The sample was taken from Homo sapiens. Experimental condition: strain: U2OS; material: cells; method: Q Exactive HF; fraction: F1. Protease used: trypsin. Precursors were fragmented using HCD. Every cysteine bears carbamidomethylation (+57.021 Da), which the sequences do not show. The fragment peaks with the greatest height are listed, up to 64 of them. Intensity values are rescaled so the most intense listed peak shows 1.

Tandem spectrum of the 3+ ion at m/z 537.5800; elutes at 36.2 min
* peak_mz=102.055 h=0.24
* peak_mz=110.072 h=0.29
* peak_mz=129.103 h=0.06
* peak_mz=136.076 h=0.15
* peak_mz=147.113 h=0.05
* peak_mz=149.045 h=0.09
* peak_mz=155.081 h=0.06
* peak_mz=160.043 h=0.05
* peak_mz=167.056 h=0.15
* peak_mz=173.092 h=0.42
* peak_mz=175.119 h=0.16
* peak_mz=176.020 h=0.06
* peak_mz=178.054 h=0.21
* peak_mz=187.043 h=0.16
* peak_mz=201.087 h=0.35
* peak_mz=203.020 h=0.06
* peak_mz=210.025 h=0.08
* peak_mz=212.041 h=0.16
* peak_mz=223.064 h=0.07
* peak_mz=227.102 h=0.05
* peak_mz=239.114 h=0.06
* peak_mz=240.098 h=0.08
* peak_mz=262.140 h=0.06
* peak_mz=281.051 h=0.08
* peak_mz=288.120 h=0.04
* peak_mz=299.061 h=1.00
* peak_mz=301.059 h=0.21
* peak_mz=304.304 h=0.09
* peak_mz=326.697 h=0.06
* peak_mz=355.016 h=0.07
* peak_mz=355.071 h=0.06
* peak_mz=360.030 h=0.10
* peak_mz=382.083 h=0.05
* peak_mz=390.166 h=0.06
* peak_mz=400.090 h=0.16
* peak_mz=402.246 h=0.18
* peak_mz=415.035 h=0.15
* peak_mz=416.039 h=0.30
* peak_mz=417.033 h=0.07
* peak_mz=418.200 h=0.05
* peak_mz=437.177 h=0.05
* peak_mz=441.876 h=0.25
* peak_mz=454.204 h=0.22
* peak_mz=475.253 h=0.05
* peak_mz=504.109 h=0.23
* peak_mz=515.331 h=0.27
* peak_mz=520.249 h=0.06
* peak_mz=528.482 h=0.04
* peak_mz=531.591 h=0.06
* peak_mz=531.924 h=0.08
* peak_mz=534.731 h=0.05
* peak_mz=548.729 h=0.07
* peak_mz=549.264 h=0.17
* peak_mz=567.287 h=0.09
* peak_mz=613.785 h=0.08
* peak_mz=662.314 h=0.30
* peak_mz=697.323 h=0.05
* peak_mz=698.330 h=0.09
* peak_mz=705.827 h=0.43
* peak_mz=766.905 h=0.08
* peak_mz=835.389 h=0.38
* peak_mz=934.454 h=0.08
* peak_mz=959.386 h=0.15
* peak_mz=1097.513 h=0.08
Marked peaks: 175.119 -> y(1)+ +R; 567.287 -> y(4)+ +YTQ; 698.330 -> y(5)+ +M; 835.389 -> y(6)+ +H; 418.200 -> y(6)++; 934.454 -> y(7)+ +V; 1097.513 -> y(8)+ +Y; 549.264 -> y(8)++; 613.785 -> y(9)++ +E; 662.314 -> y(10)++ +P; 441.876 -> y(10)+++; 705.827 -> y(11)++ +S; 201.087 -> b(2)+ +AE; 288.120 -> b(3)+ +S; 173.092 -> a(2)+; 390.166 -> int PEY; 102.055 -> immonium E; 110.072 -> immonium H; 136.076 -> immonium Y
Potential peptides:
  AESPEYVHMYTQR (confidence 0.99)
Molecular formula: C70H103N19O23S | Mass error: -0.8 ppm | Cleavages seen: 9 of 12 | Taxon: Homo sapiens